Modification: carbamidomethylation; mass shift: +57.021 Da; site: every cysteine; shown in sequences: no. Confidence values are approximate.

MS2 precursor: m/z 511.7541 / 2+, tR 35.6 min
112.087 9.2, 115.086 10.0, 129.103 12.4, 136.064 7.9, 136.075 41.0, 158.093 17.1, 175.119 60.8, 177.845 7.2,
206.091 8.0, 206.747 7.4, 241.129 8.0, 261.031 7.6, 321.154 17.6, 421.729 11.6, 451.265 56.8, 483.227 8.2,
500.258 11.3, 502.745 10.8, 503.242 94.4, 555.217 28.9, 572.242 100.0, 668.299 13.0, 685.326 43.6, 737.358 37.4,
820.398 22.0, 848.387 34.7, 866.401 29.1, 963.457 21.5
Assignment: REGNDLYR
Probability correct: 99%
Elemental formula: C42H67N15O15 | Precursor mass error: -0.4 ppm | From protein: ATP synthase subunit beta, mitochondrial (ATP2, P00830) | Protein positions: 225-232 | Observed mass: 1021.494 Da | Termini: one end was not made by the enzyme
Identified fragments: 112.087 = imm. R-NH3; 136.075 = imm. Y; 158.093 = y1-NH3; 175.119 = y1; 321.154 = y2-NH3; 451.265 = y3; 502.745 = prec-H2O²⁺; 503.242 = prec-NH3²⁺; 555.217 = b5-NH3; 572.242 = b5; 668.299 = b6-NH3; 685.326 = b6; 737.358 = y6; 820.398 = a7; 848.387 = b7; 866.401 = y7

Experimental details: Material from Saccharomyces cerevisiae was analysed. Recorded for this sample: material: mitochondria. Proteolytic enzyme: trypsin. Run on Orbitrap Exploris 480.